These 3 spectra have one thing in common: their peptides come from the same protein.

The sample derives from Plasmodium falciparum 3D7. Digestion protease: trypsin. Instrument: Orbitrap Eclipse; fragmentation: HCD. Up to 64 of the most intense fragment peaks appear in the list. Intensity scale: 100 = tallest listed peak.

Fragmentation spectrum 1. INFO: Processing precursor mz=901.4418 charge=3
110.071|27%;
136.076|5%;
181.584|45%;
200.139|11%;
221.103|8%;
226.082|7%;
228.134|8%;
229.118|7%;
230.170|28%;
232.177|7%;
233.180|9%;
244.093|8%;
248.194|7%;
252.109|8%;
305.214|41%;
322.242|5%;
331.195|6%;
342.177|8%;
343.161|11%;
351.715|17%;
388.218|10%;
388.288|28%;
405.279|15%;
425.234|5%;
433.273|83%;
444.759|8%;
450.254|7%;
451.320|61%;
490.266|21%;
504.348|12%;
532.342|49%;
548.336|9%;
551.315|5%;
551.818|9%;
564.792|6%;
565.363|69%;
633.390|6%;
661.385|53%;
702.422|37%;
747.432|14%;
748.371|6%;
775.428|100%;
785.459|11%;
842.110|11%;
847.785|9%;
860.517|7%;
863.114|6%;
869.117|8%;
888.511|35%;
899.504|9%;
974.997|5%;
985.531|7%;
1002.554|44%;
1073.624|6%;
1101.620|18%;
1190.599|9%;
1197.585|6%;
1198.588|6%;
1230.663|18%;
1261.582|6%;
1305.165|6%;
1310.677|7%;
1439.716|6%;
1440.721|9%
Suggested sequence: [+304.2071]-QVENINVEIS[+79.9663]NDNM[+15.9949]HNK[+304.2071] - 99%
Annotated peaks: immonium H = 110.07, int. NI-CO = 200.14, int. EN-H2O = 226.08, int. NI = 228.13, int. VE = 229.12, int. EN = 244.09, int. HN = 252.11, tag ion = 305.21, int. NIN = 342.18, int. VEN = 343.16, y3^2 = 351.72, a1 = 405.28, y4^2 = 425.23, b1 = 433.27, y1 = 451.32, a2 = 504.35, b2 = 532.34, y2-NH3 = 548.34, y2 = 565.36, a3 = 633.39, b3 = 661.39, y3 = 702.42, a4 = 747.43, b4 = 775.43, y4-CH4SO = 785.46, a5 = 860.52, b5 = 888.51, y5-CH4SO = 899.50, b6-NH3 = 985.53, b6 = 1002.55, a7 = 1073.62, b7 = 1101.62, b8 = 1230.66, y8-H3PO4 = 1261.58

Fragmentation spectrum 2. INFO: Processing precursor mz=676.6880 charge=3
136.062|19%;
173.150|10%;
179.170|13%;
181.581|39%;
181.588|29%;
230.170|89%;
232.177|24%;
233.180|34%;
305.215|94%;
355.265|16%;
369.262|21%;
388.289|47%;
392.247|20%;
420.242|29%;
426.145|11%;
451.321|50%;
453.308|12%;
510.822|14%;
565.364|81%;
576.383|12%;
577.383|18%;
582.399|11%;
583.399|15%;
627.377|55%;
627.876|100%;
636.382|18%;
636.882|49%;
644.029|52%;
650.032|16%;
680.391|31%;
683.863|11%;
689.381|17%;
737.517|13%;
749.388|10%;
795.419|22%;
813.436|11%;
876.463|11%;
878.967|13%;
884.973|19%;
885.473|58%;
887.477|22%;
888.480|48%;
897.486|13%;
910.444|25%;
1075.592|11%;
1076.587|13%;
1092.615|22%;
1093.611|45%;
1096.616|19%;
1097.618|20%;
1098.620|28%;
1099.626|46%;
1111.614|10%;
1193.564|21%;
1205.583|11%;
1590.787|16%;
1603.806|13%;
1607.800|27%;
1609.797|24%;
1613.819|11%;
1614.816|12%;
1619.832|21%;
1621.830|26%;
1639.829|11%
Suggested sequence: [+304.2071]-K[+304.2071]VS[+79.9663]DDDDNK[+304.2071] - 99%
Annotated peaks: tag ion = 305.22, b1^2 = 369.26, y1 = 451.32, b3-H3PO4^2 = 453.31, b4-H3PO4^2 = 510.82, y2 = 565.36, parent-H3PO4^3 = 644.03, y3 = 680.39, b1 = 737.52, y4 = 795.42, y5 = 910.44, y8-H3PO4 = 1193.56

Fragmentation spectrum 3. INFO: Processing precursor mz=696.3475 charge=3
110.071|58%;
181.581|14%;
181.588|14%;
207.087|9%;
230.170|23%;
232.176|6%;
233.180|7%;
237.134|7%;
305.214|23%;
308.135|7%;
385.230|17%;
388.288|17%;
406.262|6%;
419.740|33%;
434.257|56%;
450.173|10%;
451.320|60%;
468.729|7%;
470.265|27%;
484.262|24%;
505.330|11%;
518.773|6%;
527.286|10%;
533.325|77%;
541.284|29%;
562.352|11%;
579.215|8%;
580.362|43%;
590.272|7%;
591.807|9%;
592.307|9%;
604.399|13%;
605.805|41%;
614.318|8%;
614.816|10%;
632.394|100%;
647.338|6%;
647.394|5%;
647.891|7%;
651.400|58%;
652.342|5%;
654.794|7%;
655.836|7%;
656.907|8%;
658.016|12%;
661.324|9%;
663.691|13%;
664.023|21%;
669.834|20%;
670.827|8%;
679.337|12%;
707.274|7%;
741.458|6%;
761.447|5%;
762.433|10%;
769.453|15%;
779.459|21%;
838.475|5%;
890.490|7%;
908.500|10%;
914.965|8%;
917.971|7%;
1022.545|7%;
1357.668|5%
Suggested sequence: [+304.2071]-EVVHS[+79.9663]ENEQAEK[+304.2071] - 99%
Annotated peaks: immonium H = 110.07, int. VH = 237.13, tag ion = 305.21, b4^2 = 385.23, a1 = 406.26, b5-H3PO4^2 = 419.74, b1 = 434.26, y1 = 451.32, b5^2 = 468.73, b6-H3PO4^2 = 484.26, a2 = 505.33, b2 = 533.33, b7-H3PO4^2 = 541.28, y2-H2O = 562.35, y2 = 580.36, b7^2 = 590.27, a3 = 604.40, b8-H3PO4^2 = 605.81, b3 = 632.39, y3 = 651.40, b8^2 = 654.79, parent-H3PO4^3 = 663.69, parent-H3PO4^3 iso1 = 664.02, b9-H3PO4^2 = 669.83, y9-H3PO4^2 = 679.34, a4 = 741.46, y4-H2O = 761.45, y4-NH3 = 762.43, b4 = 769.45, y4 = 779.46, b5-H3PO4 = 838.48, y5-H2O = 890.49, y5 = 908.50, y6 = 1022.55, y9-H3PO4 = 1357.67

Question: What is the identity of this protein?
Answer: Serine/threonine-protein phosphatase (PF3D7_1018200, C6S3C9).